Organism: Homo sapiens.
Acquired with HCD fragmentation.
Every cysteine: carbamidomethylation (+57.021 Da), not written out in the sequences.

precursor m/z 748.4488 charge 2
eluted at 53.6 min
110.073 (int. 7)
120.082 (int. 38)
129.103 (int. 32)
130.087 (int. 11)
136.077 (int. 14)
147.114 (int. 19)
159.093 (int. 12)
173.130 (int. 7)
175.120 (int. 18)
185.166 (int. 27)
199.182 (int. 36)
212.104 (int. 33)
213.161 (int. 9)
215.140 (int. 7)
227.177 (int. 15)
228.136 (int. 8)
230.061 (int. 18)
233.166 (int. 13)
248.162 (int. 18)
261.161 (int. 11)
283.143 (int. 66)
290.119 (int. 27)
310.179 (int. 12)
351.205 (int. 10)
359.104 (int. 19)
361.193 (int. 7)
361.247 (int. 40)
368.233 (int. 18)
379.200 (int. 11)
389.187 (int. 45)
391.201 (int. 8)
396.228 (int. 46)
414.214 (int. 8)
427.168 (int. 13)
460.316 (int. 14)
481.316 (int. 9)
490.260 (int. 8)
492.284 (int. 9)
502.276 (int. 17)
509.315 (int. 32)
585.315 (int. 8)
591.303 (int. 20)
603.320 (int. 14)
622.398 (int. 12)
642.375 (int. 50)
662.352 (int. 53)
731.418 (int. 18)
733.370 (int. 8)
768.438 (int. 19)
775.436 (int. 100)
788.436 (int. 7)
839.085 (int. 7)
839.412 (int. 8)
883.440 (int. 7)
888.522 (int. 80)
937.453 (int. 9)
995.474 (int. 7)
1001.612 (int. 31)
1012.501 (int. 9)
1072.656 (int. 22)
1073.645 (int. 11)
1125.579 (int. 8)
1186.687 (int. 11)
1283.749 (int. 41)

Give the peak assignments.
175.120 is y1 +R, 391.201 is y3 +TD, 490.260 is y4 +V, 662.352 is y6 +AT, 775.436 is y7 +I, 888.522 is y8 +I, 1001.612 is y9 +L, 1072.656 is y10 +A, 1186.687 is y11 +N, 1283.749 is y12 +P, 642.375 is y12++, 213.161 is b2 +LV, 185.166 is a2, 283.143 is internal-PNA, 396.228 is internal-PNAL, 509.315 is internal-PNALI, 622.398 is internal-PNALII

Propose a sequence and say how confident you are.
LVPNALIIATVTDR (prob. 99%)

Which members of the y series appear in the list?
y1, y3, y4, y6, y7, y8, y9, y10, y11 and y12.